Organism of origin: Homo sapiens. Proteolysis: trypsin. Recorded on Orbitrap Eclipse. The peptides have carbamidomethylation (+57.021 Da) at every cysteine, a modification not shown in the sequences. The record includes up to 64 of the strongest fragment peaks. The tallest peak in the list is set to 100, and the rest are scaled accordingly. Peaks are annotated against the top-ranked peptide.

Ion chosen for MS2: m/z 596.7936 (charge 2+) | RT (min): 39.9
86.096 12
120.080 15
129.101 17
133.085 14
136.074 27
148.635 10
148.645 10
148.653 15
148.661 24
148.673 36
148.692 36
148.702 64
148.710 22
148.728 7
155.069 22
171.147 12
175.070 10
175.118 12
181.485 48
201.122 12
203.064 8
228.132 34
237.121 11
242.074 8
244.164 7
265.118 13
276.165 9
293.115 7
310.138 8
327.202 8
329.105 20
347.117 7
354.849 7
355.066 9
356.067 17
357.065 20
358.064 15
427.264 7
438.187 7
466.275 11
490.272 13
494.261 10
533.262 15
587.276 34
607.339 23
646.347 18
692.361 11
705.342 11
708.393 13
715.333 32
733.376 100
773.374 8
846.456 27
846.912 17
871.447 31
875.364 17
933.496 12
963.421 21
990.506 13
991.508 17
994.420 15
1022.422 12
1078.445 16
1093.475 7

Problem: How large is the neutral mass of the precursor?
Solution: M = (m/z − 1.00728) × 2 = 1191.573 Da.

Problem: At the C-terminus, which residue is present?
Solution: Arginine, R.

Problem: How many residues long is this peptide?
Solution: Residues: 11.

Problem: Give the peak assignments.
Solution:
  86.096 imm(L/I)
  175.070 a2
  175.118 y1
  203.064 b2
  242.074 b3-H2O
  276.165 y2
  329.105 b4-H2O
  347.117 b4
  533.262 y4
  646.347 y5
  733.376 y6
  846.456 y7
  933.496 y8
  990.506 y9

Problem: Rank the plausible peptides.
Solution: DSGSISLQETR
Conf.: confident

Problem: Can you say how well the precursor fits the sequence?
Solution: The error is -0.4 ppm, given a calculated m/z of 596.7938.

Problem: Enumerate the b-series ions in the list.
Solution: b2 and b4.